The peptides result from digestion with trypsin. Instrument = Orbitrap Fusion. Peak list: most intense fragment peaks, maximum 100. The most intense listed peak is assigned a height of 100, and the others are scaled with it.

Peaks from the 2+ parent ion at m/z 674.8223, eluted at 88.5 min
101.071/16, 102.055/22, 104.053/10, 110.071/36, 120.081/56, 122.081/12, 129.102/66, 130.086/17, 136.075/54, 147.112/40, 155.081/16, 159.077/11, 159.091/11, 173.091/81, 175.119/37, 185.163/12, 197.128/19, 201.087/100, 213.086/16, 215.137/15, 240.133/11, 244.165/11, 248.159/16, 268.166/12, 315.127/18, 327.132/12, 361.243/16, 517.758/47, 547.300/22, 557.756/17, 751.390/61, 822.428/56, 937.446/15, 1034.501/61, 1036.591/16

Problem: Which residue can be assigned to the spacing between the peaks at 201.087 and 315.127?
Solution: A residue mass of 114.043, that of asparagine (N), matches the observed gap of 114.040.

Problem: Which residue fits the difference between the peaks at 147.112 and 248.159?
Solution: Observed difference: 101.047. Matching residue: threonine (T). Residue mass: 101.048.

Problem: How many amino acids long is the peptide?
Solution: Length: 13 residues.

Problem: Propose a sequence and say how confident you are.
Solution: AENPDAGFGELTK
Confidence: very strong, 99%
Not ruled out: n/a

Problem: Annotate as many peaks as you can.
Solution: 102.055 [E immonium], 120.081 [F immonium], 129.102 [y(1)-18], 130.086 [y(1)-17], 147.112 [y(1)], 173.091 [a(2)], 197.128 [internal LT-18], 201.087 [b(2)], 213.086 [internal PD], 215.137 [internal LT], 248.159 [y(2)], 315.127 [b(3)], 361.243 [y(3)], 517.758 [y(10)^2], 547.300 [y(5)], 751.390 [y(7)], 822.428 [y(8)], 937.446 [y(9)], 1034.501 [y(10)]

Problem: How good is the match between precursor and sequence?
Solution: With a calculated m/z of 674.8226, the error comes to -0.5 ppm.